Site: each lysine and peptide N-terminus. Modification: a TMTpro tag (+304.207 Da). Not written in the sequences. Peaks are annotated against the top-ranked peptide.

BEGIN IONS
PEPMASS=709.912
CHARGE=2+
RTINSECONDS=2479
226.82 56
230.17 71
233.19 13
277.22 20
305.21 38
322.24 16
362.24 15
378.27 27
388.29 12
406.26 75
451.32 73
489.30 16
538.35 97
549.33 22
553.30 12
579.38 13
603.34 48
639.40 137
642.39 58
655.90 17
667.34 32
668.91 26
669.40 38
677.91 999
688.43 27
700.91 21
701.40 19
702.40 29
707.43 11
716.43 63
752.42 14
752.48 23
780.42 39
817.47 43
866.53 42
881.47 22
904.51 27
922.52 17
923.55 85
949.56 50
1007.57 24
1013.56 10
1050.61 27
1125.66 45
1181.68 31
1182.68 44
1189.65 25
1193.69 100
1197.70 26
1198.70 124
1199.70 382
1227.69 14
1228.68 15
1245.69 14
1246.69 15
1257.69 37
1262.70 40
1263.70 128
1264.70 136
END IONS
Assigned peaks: whole tag 305.21, a1 378.27, b1 406.26, y1 451.32, b2-64 489.30, y2 538.35, b2 553.30, b3-64 603.34, y3 639.40, b3 667.34, precursor-64^2 677.91, precursor-18^2 700.91, precursor-17^2 701.40, b4-64 716.43, y4 752.48, b4 780.42, b5-64 817.47, y5 866.53, b5 881.47, b6-64 904.51, y6-64 949.56, y6 1013.56
Candidates, best first:
  TM[+15.9949]NITSK (prob. 0.99)
Modified residues: oxidation on M2; Matched intensity: 52%; Cleavages seen: 6 of 6; Measured neutral mass: 1417.809 Da

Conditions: Peptides were generated by digestion with trypsin. Spectra from Orbitrap Fusion Lumos.